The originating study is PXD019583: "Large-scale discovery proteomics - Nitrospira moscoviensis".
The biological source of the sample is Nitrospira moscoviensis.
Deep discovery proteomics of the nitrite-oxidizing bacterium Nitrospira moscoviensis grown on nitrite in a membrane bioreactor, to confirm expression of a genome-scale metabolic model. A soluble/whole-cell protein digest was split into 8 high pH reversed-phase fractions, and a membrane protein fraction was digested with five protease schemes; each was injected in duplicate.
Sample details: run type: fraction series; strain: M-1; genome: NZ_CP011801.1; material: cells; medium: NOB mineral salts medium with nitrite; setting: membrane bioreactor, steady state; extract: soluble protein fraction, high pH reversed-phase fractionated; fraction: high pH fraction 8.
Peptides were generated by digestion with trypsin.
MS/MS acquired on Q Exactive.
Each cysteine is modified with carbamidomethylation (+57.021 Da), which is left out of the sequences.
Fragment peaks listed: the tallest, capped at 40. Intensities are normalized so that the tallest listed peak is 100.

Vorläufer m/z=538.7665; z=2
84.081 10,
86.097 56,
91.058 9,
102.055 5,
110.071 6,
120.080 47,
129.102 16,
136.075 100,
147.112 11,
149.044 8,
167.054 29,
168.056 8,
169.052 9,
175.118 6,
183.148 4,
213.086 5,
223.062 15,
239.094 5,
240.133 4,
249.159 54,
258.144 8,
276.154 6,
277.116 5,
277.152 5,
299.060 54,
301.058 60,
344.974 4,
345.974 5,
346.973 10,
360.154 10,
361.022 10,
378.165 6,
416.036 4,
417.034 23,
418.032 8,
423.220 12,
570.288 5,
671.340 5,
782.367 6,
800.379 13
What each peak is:
y1	147.112
y2	276.154
y3	423.220
y4	570.288
y5	671.340
y6	800.379
b2	277.152
y1-H2O	129.102
y2-H2O	258.144
y6-H2O	782.367
a2	249.159
int(FE)	277.116
int(ETF-H2O)	360.154
int(ETF)	378.165
imm K-NH3	84.081
imm L/I	86.097
imm E	102.055
imm F	120.080
imm Y	136.075
Interpretation: YIETFFEK
How sure: 99%
Chemical formula: C53H73N9O15; Calculated mass: 1075.5226 Da; Precursor mass error: -3.9 ppm; Share of listed intensity explained: 57%; Bond coverage: 6 of 7; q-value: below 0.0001; Taxon: Nitrospira moscoviensis; Order not fixed by the main ion series: Y1-I2